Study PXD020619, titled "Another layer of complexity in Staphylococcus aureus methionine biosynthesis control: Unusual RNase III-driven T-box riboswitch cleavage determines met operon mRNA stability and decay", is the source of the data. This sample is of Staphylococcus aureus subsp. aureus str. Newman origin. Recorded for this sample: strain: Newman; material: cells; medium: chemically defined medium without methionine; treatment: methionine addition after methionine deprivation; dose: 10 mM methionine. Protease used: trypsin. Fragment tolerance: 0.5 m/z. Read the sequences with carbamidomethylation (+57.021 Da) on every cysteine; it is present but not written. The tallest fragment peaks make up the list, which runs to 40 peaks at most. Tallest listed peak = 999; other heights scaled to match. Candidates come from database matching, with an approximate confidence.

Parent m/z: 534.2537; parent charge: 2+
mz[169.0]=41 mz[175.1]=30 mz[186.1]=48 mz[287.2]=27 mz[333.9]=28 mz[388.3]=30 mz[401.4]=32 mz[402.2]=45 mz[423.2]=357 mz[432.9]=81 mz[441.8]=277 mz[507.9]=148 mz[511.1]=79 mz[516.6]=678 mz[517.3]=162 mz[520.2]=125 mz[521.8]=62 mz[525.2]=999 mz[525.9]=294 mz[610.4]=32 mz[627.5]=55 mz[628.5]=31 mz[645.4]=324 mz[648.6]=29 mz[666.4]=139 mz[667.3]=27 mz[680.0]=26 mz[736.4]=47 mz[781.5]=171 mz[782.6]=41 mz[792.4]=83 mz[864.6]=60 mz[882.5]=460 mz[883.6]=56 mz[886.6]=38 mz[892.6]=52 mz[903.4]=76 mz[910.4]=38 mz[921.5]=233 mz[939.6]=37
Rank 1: GQTDKDFEK [near certain, 99%]
Theoretical neutral mass: 1066.4931 Da; Precursor mass error: -0.2 ppm; Share of listed intensity explained: 66%; Bond coverage: 6 of 8; Species: Staphylococcus aureus; Order not shown by the fragments: G1-Q2, K5-D6
Identified fragments:
169.0 → b2-NH3
186.1 → b2
287.2 → b3
333.9 → y5^2+
402.2 → b4
423.2 → y3
432.9 → y7-H2O^2+
441.8 → y7^2+
520.2 → y4-H2O
525.2 → prec-H2O^2+
645.4 → b6
666.4 → y5
667.3 → y5 M+1
781.5 → y6
782.6 → y6 M+1
792.4 → b7
864.6 → y7-H2O
882.5 → y7
883.6 → y7 M+1
903.4 → b8-H2O
921.5 → b8